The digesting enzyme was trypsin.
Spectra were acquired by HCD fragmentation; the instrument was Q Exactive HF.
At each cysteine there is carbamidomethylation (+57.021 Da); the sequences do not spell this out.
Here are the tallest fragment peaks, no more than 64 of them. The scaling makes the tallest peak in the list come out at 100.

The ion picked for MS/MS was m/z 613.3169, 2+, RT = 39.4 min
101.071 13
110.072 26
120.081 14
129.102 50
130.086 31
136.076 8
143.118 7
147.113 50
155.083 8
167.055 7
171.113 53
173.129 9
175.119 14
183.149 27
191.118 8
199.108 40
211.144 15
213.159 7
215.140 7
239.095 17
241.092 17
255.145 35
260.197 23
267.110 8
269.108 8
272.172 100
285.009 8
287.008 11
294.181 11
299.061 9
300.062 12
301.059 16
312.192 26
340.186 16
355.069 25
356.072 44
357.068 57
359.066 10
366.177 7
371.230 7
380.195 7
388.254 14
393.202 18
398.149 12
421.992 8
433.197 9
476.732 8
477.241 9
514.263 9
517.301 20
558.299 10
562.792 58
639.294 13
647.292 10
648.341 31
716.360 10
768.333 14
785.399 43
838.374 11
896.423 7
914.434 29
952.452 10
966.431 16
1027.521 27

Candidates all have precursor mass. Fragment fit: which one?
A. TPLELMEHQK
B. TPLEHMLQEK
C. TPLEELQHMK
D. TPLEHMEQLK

The peptide is TPLEHMEQLK (D). A count of matched b and y ions gives 9 for A, 11 for B, 9 for C and 15 for D.

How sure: 99%
Ions assigned: 101.071 imm. Q; 110.072 imm. H; 129.102 y1-H2O; 130.086 y1-NH3; 147.113 y1; 171.113 a2; 183.149 int. PL-CO; 199.108 b2; 211.144 int. PL; 260.197 y2; 267.110 int. EH; 269.108 int. HM; 294.181 b3-H2O; 312.192 b3; 340.186 int. PLE; 371.230 y3-NH3; 380.195 int. LEH; 388.254 y3; 393.202 y6²⁺; 398.149 int. EHM; 514.263 y8²⁺; 517.301 y4; 562.792 y9²⁺; 648.341 y5; 785.399 y6; 838.374 b7; 896.423 y7-H2O; 914.434 y7; 966.431 b8; 1027.521 y8